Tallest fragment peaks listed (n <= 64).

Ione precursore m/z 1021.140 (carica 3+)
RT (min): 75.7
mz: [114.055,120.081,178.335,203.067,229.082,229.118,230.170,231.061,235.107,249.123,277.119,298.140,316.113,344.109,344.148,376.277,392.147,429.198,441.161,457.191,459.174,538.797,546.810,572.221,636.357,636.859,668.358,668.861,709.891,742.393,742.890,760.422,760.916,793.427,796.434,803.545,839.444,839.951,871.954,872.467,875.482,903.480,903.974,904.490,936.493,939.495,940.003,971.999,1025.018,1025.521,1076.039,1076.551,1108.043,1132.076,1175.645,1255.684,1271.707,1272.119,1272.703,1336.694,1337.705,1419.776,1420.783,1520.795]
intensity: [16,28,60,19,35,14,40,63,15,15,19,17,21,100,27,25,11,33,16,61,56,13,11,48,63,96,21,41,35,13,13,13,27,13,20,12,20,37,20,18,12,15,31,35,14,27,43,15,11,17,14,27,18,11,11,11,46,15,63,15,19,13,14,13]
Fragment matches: 376.277 is y1 +K[TMT6plex], 668.358 is y9²⁺, 114.055 is b1 +[Acetyl]-A, 229.082 is b2 +D, 344.109 is b3 +D, 457.191 is b4 +L, 572.221 is b5 +D, 1271.707 is y9-CH4SO, 636.357 is y9-CH4SO²⁺, 316.113 is a3, 429.198 is a4, 344.148 is int(DDL), 392.147 is int(DFE), 459.174 is int(DDLD), 120.081 is F immonium, 230.170 is cleaved tag, 636.859 is y9-CH4SO²⁺ M+1, 1272.703 is y9-CH4SO M+1
Matches:
#1 [Acetyl]-ADDLDFETGDAGASATFPM[Oxidation]QC[Carbamidomethyl]SALRK[TMT6plex] | 90%
Molecular formula: C126[13C]4H202N33[15N]O47S2 | Calculated mass: 3060.4008 Da | Explained intensity: 46% | Bond coverage: 7 of 25 | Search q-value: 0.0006 | Order not shown by the fragments: F6-F17, P18-R25

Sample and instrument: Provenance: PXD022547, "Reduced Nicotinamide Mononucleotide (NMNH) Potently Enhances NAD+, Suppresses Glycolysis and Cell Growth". The sample was taken from Homo sapiens. Sample conditions: material: cultured cells. Protease: trypsin. Fragmentation was carried out by HCD, with Orbitrap Fusion Lumos as the instrument.